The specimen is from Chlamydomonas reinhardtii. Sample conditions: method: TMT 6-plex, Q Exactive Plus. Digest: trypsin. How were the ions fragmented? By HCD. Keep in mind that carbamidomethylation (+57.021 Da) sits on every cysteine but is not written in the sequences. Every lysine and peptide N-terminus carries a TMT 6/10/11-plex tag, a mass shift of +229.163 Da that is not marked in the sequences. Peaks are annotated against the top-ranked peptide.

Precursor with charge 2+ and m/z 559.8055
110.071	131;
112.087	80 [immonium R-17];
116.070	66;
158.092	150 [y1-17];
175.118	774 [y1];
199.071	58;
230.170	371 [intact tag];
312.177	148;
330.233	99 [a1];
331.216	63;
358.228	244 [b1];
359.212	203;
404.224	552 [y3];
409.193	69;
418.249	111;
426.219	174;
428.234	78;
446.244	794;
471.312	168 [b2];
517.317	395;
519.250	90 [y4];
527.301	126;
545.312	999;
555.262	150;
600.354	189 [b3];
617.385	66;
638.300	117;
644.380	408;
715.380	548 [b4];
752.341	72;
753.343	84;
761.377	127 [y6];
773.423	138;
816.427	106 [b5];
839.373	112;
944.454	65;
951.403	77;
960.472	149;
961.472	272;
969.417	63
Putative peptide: QLEDTQR - 0.99
Modified residues: only the fixed ones
Theoretical neutral mass: 1117.5930 Da
Precursor mass error: +3.0 ppm
Bonds covered: 6 of 6
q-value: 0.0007
From protein: Uncharacterized protein (CHLRE_07g317850v5, A8I6L8)
Neutral mass: 1117.596 Da
Stretches of unproven order: none
Further peaks fit a co-eluting peptide: ESVVESNM(ox)ENHR (3+), giving 312.18 is y2, 426.22 is y3, 446.24 is b2, 545.31 is b3, 555.26 is y4, 644.38 is b4, 773.42 is b5